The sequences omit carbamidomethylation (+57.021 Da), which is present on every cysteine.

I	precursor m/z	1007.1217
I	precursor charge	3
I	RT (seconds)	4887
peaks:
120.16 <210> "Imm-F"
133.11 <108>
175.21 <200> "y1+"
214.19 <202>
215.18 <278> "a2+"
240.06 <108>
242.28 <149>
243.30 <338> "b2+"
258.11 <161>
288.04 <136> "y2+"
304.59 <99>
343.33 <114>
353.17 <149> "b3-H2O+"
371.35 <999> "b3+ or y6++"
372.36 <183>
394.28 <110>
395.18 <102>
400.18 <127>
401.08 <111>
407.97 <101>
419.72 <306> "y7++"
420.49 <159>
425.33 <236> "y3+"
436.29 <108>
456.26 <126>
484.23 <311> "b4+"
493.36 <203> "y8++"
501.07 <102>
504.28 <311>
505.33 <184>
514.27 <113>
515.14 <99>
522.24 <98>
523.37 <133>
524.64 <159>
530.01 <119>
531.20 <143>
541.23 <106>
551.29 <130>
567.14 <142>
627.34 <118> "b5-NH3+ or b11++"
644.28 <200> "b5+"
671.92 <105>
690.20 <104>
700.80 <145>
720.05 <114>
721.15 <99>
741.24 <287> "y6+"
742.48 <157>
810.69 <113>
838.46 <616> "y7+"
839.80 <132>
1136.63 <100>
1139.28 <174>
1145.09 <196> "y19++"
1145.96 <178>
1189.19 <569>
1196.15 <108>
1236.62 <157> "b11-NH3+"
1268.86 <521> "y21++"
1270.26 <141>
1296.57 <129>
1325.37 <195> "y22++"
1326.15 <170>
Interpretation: IEQLCSGAAYCQFM[Oxidation]DMLFPGCVHLR
Chance of being right: 50%
Could also be: IEQLCSGAAYCQFMDM[Oxidation]LFPGCVHLR (50%)
Protein: Microtubule-associated protein RP/EB family member 3 (Mapre3, Q6PER3) | Location: 35-59 | Observed mass: 3018.343 Da

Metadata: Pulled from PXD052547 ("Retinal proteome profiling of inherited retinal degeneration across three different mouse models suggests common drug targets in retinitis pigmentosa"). Sample: Mus musculus. Conditions of this sample: material: retina; genotype: RhoP23H/WT heterozygous; health: retinitis pigmentosa model (autosomal dominant). The digesting enzyme was trypsin. Mass spectrometer Orbitrap Fusion Lumos, fragmentation HCD. Expect fragment mass errors of up to 0.5 m/z.